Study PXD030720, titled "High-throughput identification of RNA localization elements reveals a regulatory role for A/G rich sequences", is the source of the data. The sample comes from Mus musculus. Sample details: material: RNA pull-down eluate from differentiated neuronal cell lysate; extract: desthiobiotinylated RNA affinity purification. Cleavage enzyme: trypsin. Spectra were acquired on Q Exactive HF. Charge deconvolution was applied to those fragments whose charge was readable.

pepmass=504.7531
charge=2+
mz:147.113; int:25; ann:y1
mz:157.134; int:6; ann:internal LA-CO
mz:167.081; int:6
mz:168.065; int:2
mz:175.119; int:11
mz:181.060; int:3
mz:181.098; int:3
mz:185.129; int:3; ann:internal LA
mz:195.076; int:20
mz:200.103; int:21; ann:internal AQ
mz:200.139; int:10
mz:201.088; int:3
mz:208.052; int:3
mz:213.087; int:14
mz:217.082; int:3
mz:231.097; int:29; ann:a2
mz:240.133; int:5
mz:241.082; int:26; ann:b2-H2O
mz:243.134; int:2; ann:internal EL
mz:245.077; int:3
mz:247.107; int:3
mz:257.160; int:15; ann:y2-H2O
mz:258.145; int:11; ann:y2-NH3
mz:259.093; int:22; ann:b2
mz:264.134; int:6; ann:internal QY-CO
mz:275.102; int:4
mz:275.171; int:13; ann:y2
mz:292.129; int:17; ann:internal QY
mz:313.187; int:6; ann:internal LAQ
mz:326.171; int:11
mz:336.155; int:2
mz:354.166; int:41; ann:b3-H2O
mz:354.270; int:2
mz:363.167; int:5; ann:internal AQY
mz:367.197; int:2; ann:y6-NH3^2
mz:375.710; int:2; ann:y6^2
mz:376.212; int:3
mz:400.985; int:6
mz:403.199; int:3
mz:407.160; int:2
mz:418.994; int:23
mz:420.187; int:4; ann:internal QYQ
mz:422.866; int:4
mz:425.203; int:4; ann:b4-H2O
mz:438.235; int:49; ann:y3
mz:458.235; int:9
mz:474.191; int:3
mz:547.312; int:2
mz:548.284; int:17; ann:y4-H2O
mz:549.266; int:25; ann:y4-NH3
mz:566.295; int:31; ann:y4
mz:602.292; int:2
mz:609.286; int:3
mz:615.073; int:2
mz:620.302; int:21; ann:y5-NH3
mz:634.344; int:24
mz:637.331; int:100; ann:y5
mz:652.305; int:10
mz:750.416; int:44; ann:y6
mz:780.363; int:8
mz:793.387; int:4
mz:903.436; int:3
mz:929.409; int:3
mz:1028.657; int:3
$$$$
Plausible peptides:
1) EELAQYQK | 99%
Modifications: none | Monoisotopic mass: 1007.4924 Da | Error: -0.7 ppm | Intensity explained: 71% | Cleavages seen: 6 of 7 | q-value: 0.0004 | Observed mass: 1007.492 Da